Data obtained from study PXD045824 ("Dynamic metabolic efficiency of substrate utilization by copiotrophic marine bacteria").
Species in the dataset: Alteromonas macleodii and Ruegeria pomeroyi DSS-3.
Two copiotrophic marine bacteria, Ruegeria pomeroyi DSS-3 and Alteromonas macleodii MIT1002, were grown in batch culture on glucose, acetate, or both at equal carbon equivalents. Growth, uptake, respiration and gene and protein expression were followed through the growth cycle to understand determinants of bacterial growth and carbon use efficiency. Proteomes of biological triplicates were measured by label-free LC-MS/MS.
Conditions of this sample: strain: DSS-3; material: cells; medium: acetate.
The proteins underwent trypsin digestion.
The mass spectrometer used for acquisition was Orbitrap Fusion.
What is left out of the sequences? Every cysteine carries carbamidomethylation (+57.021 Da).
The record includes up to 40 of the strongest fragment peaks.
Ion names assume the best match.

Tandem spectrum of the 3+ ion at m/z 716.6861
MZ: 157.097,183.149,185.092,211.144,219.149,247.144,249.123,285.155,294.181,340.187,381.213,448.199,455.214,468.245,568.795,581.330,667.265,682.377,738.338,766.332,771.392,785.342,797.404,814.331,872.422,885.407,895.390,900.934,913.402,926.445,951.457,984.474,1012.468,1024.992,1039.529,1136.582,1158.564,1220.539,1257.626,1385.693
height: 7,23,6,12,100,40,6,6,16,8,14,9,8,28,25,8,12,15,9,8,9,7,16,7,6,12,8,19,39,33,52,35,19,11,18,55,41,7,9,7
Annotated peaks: no assignments
Rank 1: unassigned